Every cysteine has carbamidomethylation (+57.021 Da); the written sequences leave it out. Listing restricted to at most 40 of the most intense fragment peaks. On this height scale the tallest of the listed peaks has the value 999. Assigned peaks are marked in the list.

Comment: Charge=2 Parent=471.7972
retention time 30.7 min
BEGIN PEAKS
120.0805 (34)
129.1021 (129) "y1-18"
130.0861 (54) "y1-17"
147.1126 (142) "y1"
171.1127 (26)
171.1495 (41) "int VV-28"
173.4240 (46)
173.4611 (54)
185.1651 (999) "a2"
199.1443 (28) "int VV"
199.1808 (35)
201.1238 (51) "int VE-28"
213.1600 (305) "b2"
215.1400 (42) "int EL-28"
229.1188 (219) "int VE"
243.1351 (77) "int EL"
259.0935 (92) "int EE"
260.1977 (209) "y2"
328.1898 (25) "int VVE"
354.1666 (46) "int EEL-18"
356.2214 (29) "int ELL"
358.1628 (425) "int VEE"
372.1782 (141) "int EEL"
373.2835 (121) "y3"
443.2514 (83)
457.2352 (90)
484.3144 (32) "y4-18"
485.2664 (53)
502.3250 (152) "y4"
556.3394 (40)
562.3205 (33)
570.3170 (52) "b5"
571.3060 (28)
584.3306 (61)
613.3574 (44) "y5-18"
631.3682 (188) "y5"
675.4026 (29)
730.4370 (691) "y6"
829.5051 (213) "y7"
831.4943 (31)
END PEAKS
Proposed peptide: IVVEELLK
Est. probability: 99%
Modifications: none
Mass error: +0.1 ppm
Intensity explained: 88%
Bonds covered: 7 of 7
Measured neutral mass: 941.580 Da
Stretches of unproven order: none

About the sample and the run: The sample comes from Fusobacterium nucleatum subsp. nucleatum ATCC 23726. Recorded for this sample: strain: ATCC 23726. The proteins were cleaved with trypsin. MS2 spectra: HCD, acquired on Orbitrap Fusion.